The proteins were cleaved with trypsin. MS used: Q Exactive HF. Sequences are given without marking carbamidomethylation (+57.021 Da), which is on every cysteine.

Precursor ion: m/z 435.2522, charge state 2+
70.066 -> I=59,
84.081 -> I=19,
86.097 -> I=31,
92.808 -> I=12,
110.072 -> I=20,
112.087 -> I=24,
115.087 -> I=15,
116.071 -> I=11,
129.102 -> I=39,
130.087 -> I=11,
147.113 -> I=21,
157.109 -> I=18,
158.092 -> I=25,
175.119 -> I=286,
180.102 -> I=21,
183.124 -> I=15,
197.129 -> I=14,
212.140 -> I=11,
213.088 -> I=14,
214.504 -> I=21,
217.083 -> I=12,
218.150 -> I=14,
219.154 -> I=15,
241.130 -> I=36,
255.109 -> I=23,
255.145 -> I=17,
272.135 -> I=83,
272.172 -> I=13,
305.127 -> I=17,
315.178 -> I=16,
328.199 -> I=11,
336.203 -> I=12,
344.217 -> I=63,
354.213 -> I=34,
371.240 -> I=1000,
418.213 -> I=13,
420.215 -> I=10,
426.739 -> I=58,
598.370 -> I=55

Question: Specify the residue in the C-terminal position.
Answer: Arginine, R.

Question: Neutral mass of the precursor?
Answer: That works out to 868.490 Da: (m/z − 1.00728) × 2.

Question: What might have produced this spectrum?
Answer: RDPTKPR (fairly high)

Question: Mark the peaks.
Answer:
* 175.119 = y1
* 272.172 = y2
* 598.370 = y5
* 272.135 = b2
* 157.109 = y1-H2O
* 158.092 = y1-NH3
* 255.145 = y2-NH3
* 255.109 = b2-NH3
* 426.739 = precursor-NH3++
* 70.066 = imm P
* 84.081 = imm K-NH3
* 112.087 = imm R-NH3

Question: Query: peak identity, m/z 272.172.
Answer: m/z 272.172 is y2: the last 2 residues (PR), charge 1+.

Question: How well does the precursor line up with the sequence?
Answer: That is an error of +2.2 ppm, since the calculated m/z is 435.2512.

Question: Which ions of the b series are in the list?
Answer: b2.